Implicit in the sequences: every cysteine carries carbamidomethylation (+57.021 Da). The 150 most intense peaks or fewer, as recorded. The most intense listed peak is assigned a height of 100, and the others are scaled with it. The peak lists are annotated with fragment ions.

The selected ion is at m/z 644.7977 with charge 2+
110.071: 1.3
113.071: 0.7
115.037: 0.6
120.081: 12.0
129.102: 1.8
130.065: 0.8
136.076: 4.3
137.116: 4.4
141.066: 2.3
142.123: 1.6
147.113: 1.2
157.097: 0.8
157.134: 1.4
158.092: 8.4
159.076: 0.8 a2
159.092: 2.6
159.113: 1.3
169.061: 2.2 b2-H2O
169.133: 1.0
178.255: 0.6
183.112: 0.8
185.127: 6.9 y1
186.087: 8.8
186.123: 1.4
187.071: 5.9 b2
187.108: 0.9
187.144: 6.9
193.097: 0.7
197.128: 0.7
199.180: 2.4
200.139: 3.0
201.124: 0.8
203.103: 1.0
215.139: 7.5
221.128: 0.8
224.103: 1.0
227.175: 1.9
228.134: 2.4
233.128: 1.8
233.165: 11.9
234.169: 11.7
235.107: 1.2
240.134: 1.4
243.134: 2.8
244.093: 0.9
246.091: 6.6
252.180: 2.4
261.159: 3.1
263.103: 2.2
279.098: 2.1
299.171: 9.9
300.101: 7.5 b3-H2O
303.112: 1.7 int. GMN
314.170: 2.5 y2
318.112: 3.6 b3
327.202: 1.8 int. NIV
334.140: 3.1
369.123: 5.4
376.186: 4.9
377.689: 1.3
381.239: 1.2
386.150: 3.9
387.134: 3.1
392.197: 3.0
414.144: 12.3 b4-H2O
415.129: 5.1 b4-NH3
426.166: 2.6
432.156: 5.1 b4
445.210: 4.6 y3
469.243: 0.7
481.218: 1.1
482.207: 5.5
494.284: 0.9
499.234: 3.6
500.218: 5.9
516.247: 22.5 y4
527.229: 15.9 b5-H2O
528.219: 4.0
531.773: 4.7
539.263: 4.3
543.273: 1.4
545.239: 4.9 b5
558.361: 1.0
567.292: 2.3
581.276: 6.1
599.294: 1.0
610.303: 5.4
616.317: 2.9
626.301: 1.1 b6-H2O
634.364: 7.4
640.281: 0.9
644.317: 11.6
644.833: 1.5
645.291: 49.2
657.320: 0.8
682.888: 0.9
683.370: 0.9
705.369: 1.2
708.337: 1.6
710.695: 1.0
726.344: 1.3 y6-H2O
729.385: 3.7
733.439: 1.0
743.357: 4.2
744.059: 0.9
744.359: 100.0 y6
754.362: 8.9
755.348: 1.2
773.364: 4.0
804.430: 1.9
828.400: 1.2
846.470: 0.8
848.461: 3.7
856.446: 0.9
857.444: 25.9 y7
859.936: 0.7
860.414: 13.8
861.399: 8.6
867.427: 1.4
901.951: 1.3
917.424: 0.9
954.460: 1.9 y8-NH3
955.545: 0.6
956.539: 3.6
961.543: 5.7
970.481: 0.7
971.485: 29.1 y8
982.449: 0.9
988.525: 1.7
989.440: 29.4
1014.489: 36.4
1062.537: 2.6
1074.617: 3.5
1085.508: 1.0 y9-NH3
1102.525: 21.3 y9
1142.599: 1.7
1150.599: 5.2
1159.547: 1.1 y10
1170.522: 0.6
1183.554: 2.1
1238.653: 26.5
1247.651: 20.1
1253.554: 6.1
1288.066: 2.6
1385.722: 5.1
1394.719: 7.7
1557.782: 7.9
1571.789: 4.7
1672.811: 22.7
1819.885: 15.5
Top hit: EGMNIVEAMER(+10)
Chance of being right: 99%
Monoisotopic mass: 1287.5827 Da
Precursor mass error: -1.4 ppm
Bonds covered: 9 of 10
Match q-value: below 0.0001

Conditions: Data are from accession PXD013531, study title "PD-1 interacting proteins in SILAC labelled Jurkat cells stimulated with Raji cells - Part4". Species sampled: Homo sapiens. Conditions of this sample: strain: Jurkat T cells with heavy-labelled Raji B cells; material: PD-1-OST affinity-purified complexes from cell lysate; extract: Strep-Tactin affinity purification. Peptides were produced with trypsin as the protease. The mass spectrometer used for acquisition was Orbitrap Fusion Lumos. Multiply charged fragments may be listed at their singly charged m/z, since the data were charge-deconvoluted.